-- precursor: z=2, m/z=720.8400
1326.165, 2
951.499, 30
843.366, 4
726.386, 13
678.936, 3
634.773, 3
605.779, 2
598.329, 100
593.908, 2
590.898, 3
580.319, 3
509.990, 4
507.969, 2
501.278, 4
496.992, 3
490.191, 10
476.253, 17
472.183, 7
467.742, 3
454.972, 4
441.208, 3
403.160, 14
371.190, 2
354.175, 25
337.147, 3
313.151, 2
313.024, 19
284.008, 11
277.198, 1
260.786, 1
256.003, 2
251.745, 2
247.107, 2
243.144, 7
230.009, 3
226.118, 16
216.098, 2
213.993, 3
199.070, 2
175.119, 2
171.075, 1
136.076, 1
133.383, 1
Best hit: [-17.0265]-QYQSPQQPPQTR (high)
Mods: cyclisation to pyroglutamate on the N-terminus
Calculated monoisotopic mass: 1439.6793 Da
Intensity explained: 76%
Bond coverage: 6 of 11
Source protein: YTH domain-containing family protein 1 (YTHDF1, Q9BYJ9)
Neutral mass: 1439.665 Da
Identified fragments: Imm-Y 136.08 | y1 175.12 | internal QS 216.10 | internal PQ 226.12 | a2 247.11 | internal QSP 313.15 | internal PQQ 354.18 | b3 403.16 | internal QSPQ 441.21 | y8-NH3++ 467.74 | b4-H2O 472.18 | y8++ 476.25 | b4 490.19 | y4 501.28 | y5-H2O 580.32 | y5 598.33 | y6 726.39 | b7 843.37 | y8 951.50

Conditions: The sample under study is from Homo sapiens. Ions fragmented via HCD.